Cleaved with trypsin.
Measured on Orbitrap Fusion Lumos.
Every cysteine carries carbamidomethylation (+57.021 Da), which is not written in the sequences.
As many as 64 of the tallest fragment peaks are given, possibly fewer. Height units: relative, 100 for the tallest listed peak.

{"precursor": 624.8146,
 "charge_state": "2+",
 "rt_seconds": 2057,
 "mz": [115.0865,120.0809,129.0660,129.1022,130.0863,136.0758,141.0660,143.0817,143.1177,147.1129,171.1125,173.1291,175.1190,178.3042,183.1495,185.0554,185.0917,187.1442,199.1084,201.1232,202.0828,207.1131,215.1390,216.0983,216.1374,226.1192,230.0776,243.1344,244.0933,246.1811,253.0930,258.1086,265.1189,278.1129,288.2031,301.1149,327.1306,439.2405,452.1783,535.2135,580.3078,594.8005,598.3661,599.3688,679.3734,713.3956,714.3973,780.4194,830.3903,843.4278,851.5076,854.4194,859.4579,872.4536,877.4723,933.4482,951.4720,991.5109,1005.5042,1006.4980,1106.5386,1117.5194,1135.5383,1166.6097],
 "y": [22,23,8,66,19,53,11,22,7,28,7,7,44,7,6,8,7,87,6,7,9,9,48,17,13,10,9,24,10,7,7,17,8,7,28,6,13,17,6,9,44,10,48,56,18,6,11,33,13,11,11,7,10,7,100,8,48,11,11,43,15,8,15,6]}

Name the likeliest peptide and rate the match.
AADNPTVYEIR
Estimated confidence: high

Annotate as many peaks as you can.
115.0865 -> a2, 136.0758 -> imm(Y), 143.0817 -> b2, 175.1190 -> y1, 258.1086 -> b3, 288.2031 -> y2, 301.1149 -> ADN internal, 327.1306 -> DNP internal, 439.2405 -> y7²⁺, 452.1783 -> b5-NH3, 580.3078 -> y4, 679.3734 -> y5, 780.4194 -> y6, 859.4579 -> y7-H2O, 877.4723 -> y7, 991.5109 -> y8, 1106.5386 -> y9

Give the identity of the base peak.
The ion y7 gives the peak at m/z 877.4723; it corresponds to the last 7 residues (PTVYEIR), charge 1+.

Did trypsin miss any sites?
Zero.

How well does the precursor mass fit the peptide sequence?
The error is 0.0 ppm relative to the theoretical m/z of 624.8146.